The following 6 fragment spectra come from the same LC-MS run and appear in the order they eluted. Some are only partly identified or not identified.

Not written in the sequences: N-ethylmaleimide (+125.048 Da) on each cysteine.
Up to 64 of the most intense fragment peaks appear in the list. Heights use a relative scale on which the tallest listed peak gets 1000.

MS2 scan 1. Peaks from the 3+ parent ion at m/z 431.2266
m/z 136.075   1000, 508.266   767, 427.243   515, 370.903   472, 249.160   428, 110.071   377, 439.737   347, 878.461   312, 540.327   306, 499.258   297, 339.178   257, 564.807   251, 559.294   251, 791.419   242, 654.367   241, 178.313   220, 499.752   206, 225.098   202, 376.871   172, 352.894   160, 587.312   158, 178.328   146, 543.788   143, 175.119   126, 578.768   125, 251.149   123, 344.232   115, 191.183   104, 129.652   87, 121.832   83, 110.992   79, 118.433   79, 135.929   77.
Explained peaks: {"immonium H": 110.071, "immonium Y": 136.075, "y1": 175.119, "int HS": 225.098, "a2": 249.160, "int LH": 251.149, "y8+++": 339.178, "y9+++": 376.871, "y3": 427.243, "y7++": 439.737, "y8-H2O++": 499.258, "y8-NH3++": 499.752, "y8++": 508.266, "y4": 540.327, "y9++": 564.807, "y5": 654.367, "y6": 791.419, "y7": 878.461}
Best hit: YLHSHNIVH(+15.99)R (75%)

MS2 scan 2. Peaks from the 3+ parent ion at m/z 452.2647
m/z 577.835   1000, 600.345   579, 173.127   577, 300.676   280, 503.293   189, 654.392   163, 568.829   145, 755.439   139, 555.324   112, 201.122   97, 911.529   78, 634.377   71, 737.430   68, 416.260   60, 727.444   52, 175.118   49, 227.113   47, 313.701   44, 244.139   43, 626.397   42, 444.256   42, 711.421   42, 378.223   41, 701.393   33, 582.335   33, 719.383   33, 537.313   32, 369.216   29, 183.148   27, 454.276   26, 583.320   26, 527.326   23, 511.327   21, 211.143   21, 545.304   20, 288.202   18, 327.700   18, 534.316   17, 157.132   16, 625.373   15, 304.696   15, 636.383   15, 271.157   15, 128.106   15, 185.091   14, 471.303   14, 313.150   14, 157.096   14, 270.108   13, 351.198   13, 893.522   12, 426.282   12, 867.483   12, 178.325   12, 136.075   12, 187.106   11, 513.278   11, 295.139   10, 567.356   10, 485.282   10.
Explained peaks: {"int PS-CO": 157.096, "a2": 173.127, "y1": 175.118, "int PL-CO": 183.148, "int PS": 185.091, "b2": 201.122, "int PL": 211.143, "int SR": 244.139, "b5++": 271.157, "y2": 288.202, "int PSQ-H2O": 295.139, "y5++": 300.676, "int PSQ": 313.150, "b6++": 327.700, "y6++": 351.198, "b7-H2O++": 369.216, "b7++": 378.223, "y3": 416.260, "b4": 444.256, "int LSRP": 454.276, "y4-H2O": 485.282, "y4": 503.293, "y9++": 534.316, "y10-H2O++": 568.829, "y10++": 577.835, "y5-H2O": 582.335, "y5-NH3": 583.320, "y5": 600.345, "y11-H2O++": 625.373, "a6": 626.397, "y11++": 634.377, "b6-H2O": 636.383, "b6": 654.392, "y6": 701.393, "a7": 727.444, "b7-H2O": 737.430, "b7": 755.439, "y8-H2O": 893.522, "y8": 911.529}
Best hit: SLSRPLTPSQLR (99%)
Modifications: none; Formula: C58H103N19O18; Termini: one end was not made by the enzyme; Order taken from the database: none

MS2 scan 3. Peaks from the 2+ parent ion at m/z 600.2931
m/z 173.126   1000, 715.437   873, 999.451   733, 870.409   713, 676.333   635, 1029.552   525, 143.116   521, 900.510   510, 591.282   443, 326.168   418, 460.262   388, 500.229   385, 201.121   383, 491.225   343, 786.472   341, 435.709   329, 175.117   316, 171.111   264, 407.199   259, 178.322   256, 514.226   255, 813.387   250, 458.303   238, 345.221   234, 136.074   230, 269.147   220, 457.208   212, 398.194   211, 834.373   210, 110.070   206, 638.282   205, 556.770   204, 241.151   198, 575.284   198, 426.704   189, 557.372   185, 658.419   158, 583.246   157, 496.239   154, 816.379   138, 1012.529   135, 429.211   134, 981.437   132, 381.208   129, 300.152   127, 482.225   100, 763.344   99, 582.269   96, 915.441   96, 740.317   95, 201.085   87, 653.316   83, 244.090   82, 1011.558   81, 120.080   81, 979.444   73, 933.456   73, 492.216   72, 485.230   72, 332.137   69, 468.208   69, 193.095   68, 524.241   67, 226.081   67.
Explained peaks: {"immonium H": 110.070, "a2": 173.126, "y1": 175.117, "b2": 201.121, "int LEG": 300.152, "y6-H2O++": 398.194, "y6++": 407.199, "y7-H2O++": 426.704, "y7++": 435.709, "y3": 460.262, "y8-H2O++": 491.225, "y8++": 500.229, "b5": 524.241, "y9++": 556.770, "y4": 575.284, "p-H2O++": 591.282, "y5": 676.333, "b7": 740.317, "y6": 813.387, "y7": 870.409, "y8-H2O": 981.437, "y8": 999.451}
Best hit: SLEGHTDWVR (99%)
Modifications: none; Formula: C52H78N16O17; Termini: one end was not made by the enzyme; Order taken from the database: W8-V9

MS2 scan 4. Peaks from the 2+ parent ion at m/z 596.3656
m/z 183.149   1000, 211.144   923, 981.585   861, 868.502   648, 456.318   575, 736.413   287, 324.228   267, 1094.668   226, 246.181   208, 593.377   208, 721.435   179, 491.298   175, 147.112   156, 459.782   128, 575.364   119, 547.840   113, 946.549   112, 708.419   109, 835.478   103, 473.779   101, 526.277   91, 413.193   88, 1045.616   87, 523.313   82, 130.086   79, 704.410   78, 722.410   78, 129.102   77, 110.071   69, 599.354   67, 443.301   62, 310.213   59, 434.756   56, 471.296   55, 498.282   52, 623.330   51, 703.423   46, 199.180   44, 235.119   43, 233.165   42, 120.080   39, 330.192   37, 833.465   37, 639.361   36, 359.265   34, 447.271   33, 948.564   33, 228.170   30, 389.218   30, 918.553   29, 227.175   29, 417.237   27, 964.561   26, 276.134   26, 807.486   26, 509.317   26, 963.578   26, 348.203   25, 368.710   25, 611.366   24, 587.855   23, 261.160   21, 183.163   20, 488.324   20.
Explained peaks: {"immonium H": 110.071, "immonium F": 120.080, "y1-H2O": 129.102, "y1-NH3": 130.086, "y1": 147.112, "a2": 183.149, "int LL-CO": 199.180, "b2": 211.144, "int LL": 227.175, "y2-H2O": 228.170, "int LF-CO": 233.165, "int HP": 235.119, "y2": 246.181, "int LF": 261.160, "int FQ": 276.134, "int PIV": 310.213, "b3": 324.228, "int HPI": 348.203, "y3": 359.265, "b6++": 368.710, "int LFQ": 389.218, "int FQH": 413.193, "b7++": 417.237, "y7++": 434.756, "a4": 443.301, "int HPIV": 447.271, "y4": 456.318, "b4": 471.296, "b8++": 473.779, "y8++": 491.298, "b9++": 523.313, "int LFQH": 526.277, "y9++": 547.840, "p-NH3++": 587.855, "y5": 593.377, "b5": 599.354, "y6-NH3": 704.410, "a6": 708.419, "y6": 721.435, "b6": 736.413, "b7": 833.465, "y7": 868.502, "a8": 918.553, "b8": 946.549, "y8-NH3": 964.561, "y8": 981.585, "b9": 1045.616, "y9": 1094.668}
Best hit: PLLFQHPIVK (99%)
Modifications: none; Formula: C59H94N14O12; Termini: one end was not made by the enzyme; Order taken from the database: none

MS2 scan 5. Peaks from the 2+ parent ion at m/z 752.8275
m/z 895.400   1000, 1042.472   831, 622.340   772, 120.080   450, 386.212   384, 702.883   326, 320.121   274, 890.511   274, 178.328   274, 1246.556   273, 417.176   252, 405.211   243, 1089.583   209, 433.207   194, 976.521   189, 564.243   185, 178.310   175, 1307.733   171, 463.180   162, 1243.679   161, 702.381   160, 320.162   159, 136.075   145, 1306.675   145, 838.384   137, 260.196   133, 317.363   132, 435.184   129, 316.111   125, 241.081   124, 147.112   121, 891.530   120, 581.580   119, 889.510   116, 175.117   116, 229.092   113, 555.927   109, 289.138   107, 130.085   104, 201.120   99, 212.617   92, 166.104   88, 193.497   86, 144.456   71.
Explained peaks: {"immonium F": 120.080, "y1": 175.117, "b2-H2O": 241.081, "b3": 316.111, "y4": 386.212, "a4": 435.184, "b4": 463.180, "y7": 838.384, "y8": 895.400, "y9": 1042.472, "y11": 1246.556}
Best hit: EEGFFGSFW(+31.99)PGGR (85%)
Modifications: dioxidation on W9; Formula: C70H89N17O21; Order taken from the database: S7-W9, P10-G12

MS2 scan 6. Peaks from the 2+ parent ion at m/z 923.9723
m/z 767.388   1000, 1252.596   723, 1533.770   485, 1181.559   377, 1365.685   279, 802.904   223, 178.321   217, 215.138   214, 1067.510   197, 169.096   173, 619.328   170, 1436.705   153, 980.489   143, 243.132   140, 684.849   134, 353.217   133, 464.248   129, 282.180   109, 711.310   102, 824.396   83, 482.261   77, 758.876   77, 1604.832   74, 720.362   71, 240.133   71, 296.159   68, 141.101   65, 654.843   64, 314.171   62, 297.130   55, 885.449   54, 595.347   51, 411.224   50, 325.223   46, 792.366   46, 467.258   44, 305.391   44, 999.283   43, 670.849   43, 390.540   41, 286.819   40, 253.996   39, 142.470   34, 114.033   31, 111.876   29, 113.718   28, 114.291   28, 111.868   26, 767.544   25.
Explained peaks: {"int AP-CO": 141.101, "int AP": 169.096, "a2": 215.138, "int APA": 240.133, "b2": 243.132, "int IAP": 282.180, "b3-H2O": 296.159, "y2": 297.130, "b3": 314.171, "int IAPA": 353.217, "b4": 411.224, "b5-H2O": 464.248, "int PAIAN": 467.258, "b5": 482.261, "b6": 595.347, "y5": 711.310, "y14-NH3++": 758.876, "y14++": 767.388, "y15++": 802.904, "y6": 824.396, "y8": 980.489, "y9": 1067.510, "y10": 1181.559, "y11": 1252.596, "y12": 1365.685, "y13": 1436.705, "y14": 1533.770, "y15": 1604.832}
Best hit: EIAPAIANSGVLREEMF (99%)
Modifications: none; Formula: C81H131N21O26S; Termini: one end was not made by the enzyme; Order taken from the database: E1-I2, G10-V11, R13-E15, M16-F17

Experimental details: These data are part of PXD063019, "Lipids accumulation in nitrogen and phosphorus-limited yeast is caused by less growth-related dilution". Organisms in this study: Yarrowia lipolytica and Rhodotorula toruloides. Sample details: strain: IFO0880; material: cells; method: label-free data-dependent acquisition, Orbitrap Fusion Lumos. The protease used was trypsin. Precursors were fragmented using HCD.